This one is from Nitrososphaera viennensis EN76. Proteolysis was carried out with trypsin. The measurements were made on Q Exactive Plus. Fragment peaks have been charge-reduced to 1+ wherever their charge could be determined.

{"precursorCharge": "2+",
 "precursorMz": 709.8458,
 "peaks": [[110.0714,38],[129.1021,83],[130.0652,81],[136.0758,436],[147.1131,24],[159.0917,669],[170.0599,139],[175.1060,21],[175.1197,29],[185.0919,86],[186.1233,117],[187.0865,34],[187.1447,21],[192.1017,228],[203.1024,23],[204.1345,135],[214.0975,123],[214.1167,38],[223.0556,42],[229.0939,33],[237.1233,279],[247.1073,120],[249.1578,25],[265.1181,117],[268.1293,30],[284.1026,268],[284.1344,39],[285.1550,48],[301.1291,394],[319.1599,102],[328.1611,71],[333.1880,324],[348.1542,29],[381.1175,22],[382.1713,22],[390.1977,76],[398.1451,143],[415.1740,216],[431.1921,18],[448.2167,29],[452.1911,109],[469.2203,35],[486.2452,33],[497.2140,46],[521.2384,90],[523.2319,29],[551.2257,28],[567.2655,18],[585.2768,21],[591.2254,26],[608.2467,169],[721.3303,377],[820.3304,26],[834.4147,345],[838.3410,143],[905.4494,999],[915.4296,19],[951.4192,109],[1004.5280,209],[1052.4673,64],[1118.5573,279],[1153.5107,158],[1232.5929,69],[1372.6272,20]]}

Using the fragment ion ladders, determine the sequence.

Neutral precursor mass: 1417.677 Da, from m/z 709.8458 at charge 2+.

y ions, from the C-terminus, starting at water plus a proton (19.018):
y1 175.1197: +156.1019 = R
y3 333.1880: +158.0683 = a gap that may be A + S, or G + T (this step gives no order)
y4 448.2167: +115.0287 = D
y5 608.2467: +160.0300 = C(+57.02)
y6 721.3303: +113.0836 = L/I
y7 834.4147: +113.0844 = L/I
y8 905.4494: +71.0347 = A
y9 1004.5280: +99.0786 = V
y10 1118.5573: +114.0293 = N
y11 1232.5929: +114.0356 = N
From: last y ion; to: whole peptide (MH+); difference: 186.09 = W

b ladder from the N-terminus, baseline proton = 1.007:
b2 301.1291: +300.1218 = a gap that may be H + Y, or N + W (this step gives no order)
b3 415.1740: +114.0449 = N
b5 585.2768: +170.1028 = a gap that may be A + V, or G + L/I (this step gives no order)

Together the steps give WNNVALLC(cam)D{158.0683}R, with each open stretch written as its mass. L = Leu or Ile.

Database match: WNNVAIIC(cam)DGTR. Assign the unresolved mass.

- GT: calculated 158.069, observed 158.0683
Calculated mass 1417.677 Da; observed 1417.677 Da.

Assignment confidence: high
What each peak is:
* 159.0917 = imm(W)
* 175.1197 = y1
* 186.1233 = NV-CO internal
* 214.1167 = NV internal
* 229.0939 = NN internal
* 284.1026 = b2-NH3
* 285.1550 = NVA internal
* 301.1291 = b2
* 328.1611 = NNV internal
* 333.1880 = y3
* 398.1451 = b3-NH3
* 415.1740 = b3
* 431.1921 = y4-NH3
* 448.2167 = y4
* 497.2140 = b4-NH3
* 567.2655 = b5-H2O
* 585.2768 = b5
* 591.2254 = y5-NH3
* 608.2467 = y5
* 721.3303 = y6
* 834.4147 = y7
* 905.4494 = y8
* 1004.5280 = y9
* 1118.5573 = y10
* 1232.5929 = y11